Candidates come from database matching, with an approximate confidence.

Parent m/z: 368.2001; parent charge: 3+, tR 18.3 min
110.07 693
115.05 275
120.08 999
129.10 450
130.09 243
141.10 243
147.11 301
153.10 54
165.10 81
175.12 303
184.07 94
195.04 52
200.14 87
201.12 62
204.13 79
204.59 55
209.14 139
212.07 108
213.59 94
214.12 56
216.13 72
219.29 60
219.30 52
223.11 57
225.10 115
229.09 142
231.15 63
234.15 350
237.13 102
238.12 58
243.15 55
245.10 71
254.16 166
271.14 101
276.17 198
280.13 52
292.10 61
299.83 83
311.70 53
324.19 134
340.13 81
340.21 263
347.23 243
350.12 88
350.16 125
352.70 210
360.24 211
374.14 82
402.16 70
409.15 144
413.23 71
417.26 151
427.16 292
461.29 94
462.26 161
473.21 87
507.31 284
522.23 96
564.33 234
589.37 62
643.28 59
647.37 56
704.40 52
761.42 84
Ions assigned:
mz,ion
147.11,y1 +K
234.15,y2 +S
347.23,y3 +L
462.26,y4 +D
704.40,y5 +K(+114.04)
352.70,y5(2+)
761.42,y6 +G
229.09,b2 +NN
129.10,y1-H2O
130.09,y1-NH3
216.13,y2-H2O
212.07,b2-NH3
Proposed sequence: NNIGK(+114.04)DLSK
ID confidence: high
Alternative assignments: none close
Formula: C45H79N15O17
Theoretical neutral mass: 1101.5778 Da
Matched intensity: 25%
Bonds covered: 7 of 8
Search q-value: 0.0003
Order taken from the database: none

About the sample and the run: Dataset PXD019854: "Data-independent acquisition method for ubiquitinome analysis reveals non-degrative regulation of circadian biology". Material from Homo sapiens was analysed. Recorded for this sample: strain: U2OS; material: cells; treatment: MG132 (proteasome inhibitor); dose: 10 µM; time: 4 h; medium: DMEM with 10% fetal bovine serum; extract: diGly (K-ε-GG) antibody enrichment; fraction: pool P2. Enzymatic digestion was performed using trypsin. The spectra come from Q Exactive, and fragmentation was by HCD.